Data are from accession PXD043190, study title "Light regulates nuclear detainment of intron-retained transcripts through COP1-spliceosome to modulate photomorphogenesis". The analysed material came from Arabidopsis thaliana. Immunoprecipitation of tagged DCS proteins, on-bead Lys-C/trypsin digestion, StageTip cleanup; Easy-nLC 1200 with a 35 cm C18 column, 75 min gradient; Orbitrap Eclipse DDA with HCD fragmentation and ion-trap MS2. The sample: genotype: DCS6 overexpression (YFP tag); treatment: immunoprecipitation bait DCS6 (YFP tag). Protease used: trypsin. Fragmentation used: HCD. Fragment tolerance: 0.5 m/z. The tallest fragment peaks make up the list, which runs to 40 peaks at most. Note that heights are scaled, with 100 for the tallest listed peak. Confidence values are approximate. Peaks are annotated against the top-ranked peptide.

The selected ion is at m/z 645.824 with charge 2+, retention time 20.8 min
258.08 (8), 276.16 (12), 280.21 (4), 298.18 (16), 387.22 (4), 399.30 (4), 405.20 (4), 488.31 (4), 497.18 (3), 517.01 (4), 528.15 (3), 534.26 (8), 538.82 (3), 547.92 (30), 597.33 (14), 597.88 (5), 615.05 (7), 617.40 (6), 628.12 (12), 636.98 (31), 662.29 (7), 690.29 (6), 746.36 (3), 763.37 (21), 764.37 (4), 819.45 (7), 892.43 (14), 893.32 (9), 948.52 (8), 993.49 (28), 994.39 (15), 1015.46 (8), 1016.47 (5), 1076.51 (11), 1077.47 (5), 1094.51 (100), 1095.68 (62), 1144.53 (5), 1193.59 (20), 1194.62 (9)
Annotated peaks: 258.08 y2-H2O | 276.16 y2 | 280.21 b3-H2O | 298.18 b3 | 387.22 y3-H2O | 399.30 b4 | 405.20 y3 | 488.31 y8-H2O 2+ | 497.18 y8 2+ | 528.15 b5 | 534.26 y4 | 538.82 y9-H2O 2+ | 547.92 y9 2+ | 597.33 y10 2+ | 636.98 precursor-H2O 2+ | 662.29 y5 | 746.36 y6-NH3 | 763.37 y6 | 764.37 y6 iso1 | 892.43 y7 | 893.32 y7 iso1 | 993.49 y8 | 994.39 y8 iso1 | 1015.46 b9 | 1016.47 b9 iso1 | 1076.51 y9-H2O | 1094.51 y9 | 1095.68 y9 iso1 | 1144.53 b10 | 1193.59 y10 | 1194.62 y10 iso1
Best hit: PVTTETKEEEK (secure)
Chemical formula: C54H91N13O23
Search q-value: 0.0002
Neutral mass: 1289.633 Da
Cleavage: one end was not made by the enzyme